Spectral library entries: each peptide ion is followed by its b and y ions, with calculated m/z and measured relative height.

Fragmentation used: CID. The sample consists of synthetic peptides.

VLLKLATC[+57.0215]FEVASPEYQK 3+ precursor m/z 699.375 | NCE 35
213.160 16 b2
275.171 14 y2
284.142 5 y4++
284.215 5 b5++
326.244 18 b3
370.257 28 b7++
376.185 35 y6++
411.703 18 y7++
438.235 65 y3
450.273 47 b8++
454.339 50 b4
461.237 53 y8++
525.759 48 y9++
567.277 74 y4
567.423 74 b5
588.328 713 b10++
599.293 105 y10++
637.862 679 b11++
638.460 518 b6
664.330 818 y5
673.381 999 b12++
679.308 35 y11++
716.897 302 b13++
729.832 51 y12++
739.508 44 b7
751.362 814 y6
765.351 26 y13++
765.423 26 b14++
822.399 405 y7
829.945 24 b15++
885.940 20 y15++
899.538 69 b8
921.468 149 y8
942.482 33 y16++
975.506 279 b17++
999.024 14 y17++
1046.607 41 b9
1050.510 44 y9
1175.649 246 b10
1197.579 4 y10
1274.718 46 b11
1345.755 36 b12
1432.787 10 b13

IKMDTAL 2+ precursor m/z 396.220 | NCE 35
132.102 267 y1
203.139 61 y2
242.186 230 b2
295.154 4 b5++
304.187 42 y3
330.673 114 b6++
339.678 3 y6++
373.227 114 b3
419.214 84 y4
488.254 74 b4
550.254 383 y5
589.301 92 b5
660.339 999 b6
678.349 223 y6

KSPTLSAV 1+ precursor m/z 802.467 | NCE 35
276.155 6 y3
313.187 10 b3
389.239 36 y4
414.235 28 b4
490.287 7 y5
527.319 219 b5
587.340 999 y6
614.351 226 b6
674.372 362 y7
685.388 684 b7

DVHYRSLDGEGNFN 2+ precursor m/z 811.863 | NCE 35
280.129 31 y2
352.162 72 b3
394.172 6 y3
436.225 2 b7++
451.194 42 y4
493.738 8 b8++
515.225 36 b4
522.249 6 b9++
580.236 11 y5
586.770 74 b10++
615.281 50 b11++
636.286 4 y11++
637.258 140 y6
671.326 111 b5
672.302 582 b12++
704.816 286 y12++
745.837 999 b13++
752.285 61 y7
754.350 80 y13++
758.358 54 b6
865.369 13 y8
871.442 204 b7
952.401 48 y9
986.469 473 b8
1043.490 50 b9
1108.502 83 y10
1172.533 286 b10
1229.555 49 b11
1271.565 108 y11
1343.597 68 b12
1408.624 8 y12
1490.666 8 b13
1507.692 1 y13

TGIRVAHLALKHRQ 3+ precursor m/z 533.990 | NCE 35
159.076 6 b2
264.169 21 b5++
272.160 14 b3
284.669 50 y4++
303.178 99 y2
341.211 107 y5++
368.217 622 b7++
376.730 96 y6++
424.759 819 b8++
428.262 56 b4
433.272 298 y7++
440.236 891 y3
460.277 941 b9++
501.801 413 y8++
516.819 813 b10++
537.320 5 y9++
568.331 468 y4
580.867 386 b11++
598.367 152 b6
649.396 77 b12++
681.415 417 y5
721.447 41 y12++
727.447 999 b13++
735.426 648 b7
752.453 431 y6
848.510 130 b8
865.537 62 y7
919.547 147 b9
1032.631 100 b10
1160.726 15 b11

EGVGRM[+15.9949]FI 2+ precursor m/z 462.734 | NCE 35
132.102 91 y1
187.071 78 b2
250.135 19 b5++
279.170 514 y2
286.140 94 b3
320.168 66 y5++
323.652 6 b6++
343.161 6 b4
369.702 519 y6++
397.187 381 b7++
398.213 102 y7++
426.206 154 y3
499.262 32 b5
582.307 195 y4
639.328 999 y5
646.298 99 b6
738.397 52 y6
793.366 119 b7
795.418 10 y7

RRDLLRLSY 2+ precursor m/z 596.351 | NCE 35
182.081 138 y1
269.113 18 y2
271.164 78 b4++
313.210 200 b2
382.197 64 y3
405.756 146 b6++
428.236 88 b3
440.250 83 y7++
462.299 105 b7++
505.815 999 b8++
518.301 419 y8++
538.298 34 y4
541.320 5 b4
651.382 43 y5
654.405 20 b5
764.466 342 y6
810.506 23 b6
879.493 408 y7
1010.622 130 b8
1035.595 14 y8

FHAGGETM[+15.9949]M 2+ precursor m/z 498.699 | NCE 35
150.058 177 y1
207.100 6 b4++
285.135 142 b2
297.094 337 y2
300.132 3 b6++
356.172 85 b3
398.141 305 y3
413.193 53 b4
424.174 999 b8++
425.165 57 y8++
470.215 178 b5
527.184 13 y4
584.205 26 y5
599.257 345 b6
641.227 61 y6
700.305 404 b7
712.264 107 y7
847.340 783 b8
849.323 26 y8

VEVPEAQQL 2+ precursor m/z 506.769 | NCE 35
229.118 344 b2
260.160 70 y2
328.187 517 b3
388.219 143 y3
425.239 16 b4
459.256 73 y4
554.282 108 b5
588.299 21 y5
625.319 220 b6
685.352 999 y6
753.378 129 b7
784.420 35 y7
881.436 114 b8
913.463 3 y8

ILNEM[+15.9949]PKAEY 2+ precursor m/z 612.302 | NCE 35
182.081 137 y1
227.175 255 b2
311.124 39 y2
341.218 103 b3
377.676 5 y6++
382.161 49 y3
421.726 6 b7++
442.197 44 y7++
457.244 73 b8++
470.261 156 b4
499.218 341 y8++
510.256 67 y4
521.766 975 b9++
555.760 172 y9++
607.309 20 y5
617.296 184 b5
714.349 15 b6
754.344 379 y6
842.444 102 b7
883.387 217 y7
913.481 247 b8
997.430 999 y8
1042.524 673 b9
1110.514 75 y9